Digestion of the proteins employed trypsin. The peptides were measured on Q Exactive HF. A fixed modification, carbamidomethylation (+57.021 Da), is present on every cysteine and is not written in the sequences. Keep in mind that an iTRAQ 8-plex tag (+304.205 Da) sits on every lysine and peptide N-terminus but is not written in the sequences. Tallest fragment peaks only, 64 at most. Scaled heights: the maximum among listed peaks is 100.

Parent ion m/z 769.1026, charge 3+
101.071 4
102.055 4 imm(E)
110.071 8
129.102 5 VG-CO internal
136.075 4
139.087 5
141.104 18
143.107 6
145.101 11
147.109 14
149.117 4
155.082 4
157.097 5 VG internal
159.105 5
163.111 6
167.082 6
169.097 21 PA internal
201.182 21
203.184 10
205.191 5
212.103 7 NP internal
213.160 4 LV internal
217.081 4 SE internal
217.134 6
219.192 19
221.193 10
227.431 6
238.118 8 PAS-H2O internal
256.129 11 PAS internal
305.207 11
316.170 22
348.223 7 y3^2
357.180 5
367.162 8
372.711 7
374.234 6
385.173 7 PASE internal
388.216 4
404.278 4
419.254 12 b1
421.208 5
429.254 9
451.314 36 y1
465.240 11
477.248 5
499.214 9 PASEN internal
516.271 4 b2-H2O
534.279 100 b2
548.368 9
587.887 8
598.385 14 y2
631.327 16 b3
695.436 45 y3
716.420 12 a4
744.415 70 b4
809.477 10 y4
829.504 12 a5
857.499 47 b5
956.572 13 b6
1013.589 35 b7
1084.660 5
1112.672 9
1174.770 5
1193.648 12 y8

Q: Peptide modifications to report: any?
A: No modification to report.

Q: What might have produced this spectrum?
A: NDPLLVGVPASENPFK (very high)

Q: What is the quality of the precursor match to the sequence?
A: From the calculated m/z, 769.1052, an error of -3.4 ppm follows.

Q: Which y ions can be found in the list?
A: y1, y2, y3, y4 and y8.

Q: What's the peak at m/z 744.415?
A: m/z 744.415 is labelled b4, which refers to the first 4 residues (NDPL), charge 1+.